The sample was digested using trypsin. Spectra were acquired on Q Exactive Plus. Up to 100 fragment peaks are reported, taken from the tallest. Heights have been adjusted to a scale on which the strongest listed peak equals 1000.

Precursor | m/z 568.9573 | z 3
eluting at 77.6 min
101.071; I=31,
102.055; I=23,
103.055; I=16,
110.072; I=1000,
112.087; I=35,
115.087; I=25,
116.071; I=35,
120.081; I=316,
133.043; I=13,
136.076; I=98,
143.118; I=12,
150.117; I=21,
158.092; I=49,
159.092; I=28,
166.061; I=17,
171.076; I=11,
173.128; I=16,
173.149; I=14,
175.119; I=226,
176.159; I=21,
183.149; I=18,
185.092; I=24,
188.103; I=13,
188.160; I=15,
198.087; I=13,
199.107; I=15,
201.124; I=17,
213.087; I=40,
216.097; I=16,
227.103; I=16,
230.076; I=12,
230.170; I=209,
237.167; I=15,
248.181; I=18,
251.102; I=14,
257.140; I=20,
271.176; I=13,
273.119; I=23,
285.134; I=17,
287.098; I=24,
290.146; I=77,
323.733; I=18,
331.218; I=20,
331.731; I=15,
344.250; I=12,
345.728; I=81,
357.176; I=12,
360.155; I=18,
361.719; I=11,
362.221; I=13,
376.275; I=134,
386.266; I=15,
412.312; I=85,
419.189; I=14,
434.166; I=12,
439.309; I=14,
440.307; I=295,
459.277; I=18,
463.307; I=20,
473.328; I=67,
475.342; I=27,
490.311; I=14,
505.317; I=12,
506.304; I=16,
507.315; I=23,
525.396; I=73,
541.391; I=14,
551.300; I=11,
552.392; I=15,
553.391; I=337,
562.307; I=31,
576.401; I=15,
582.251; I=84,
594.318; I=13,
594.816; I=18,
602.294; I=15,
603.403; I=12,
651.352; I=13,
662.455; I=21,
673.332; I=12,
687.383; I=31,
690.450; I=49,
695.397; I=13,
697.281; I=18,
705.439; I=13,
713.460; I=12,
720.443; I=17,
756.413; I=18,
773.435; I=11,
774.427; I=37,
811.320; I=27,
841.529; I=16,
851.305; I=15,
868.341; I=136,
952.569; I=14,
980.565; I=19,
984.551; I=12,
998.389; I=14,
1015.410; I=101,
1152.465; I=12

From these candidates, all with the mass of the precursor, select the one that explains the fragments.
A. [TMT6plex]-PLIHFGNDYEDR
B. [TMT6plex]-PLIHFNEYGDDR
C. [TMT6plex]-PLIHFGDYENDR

Pick A, [TMT6plex]-PLIHFGNDYEDR. Matched fragment ions of the b and y series: 14 for A, 9 for B and 11 for C.

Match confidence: 99%
Peak labels: 102.055: immonium E; 110.072: immonium H; 112.087: immonium R-NH3; 120.081: immonium F; 136.076: immonium Y; 158.092: y1-NH3; 175.119: y1; 230.076: int(ND); 230.170: intact tag; 257.140: int(HF-CO); 273.119: y2-NH3; 285.134: int(HF); 287.098: int(GND); 290.146: y2; 345.728: b4(2+); 412.312: a2; 419.189: y3; 434.166: int(FGND); 440.307: b2; 525.396: a3; 553.391: b3; 562.307: b8(2+); 582.251: y4; 662.455: a4; 690.450: b4; 697.281: y5; 811.320: y6; 868.341: y7; 998.389: y8-NH3; 1015.410: y8; 1152.465: y9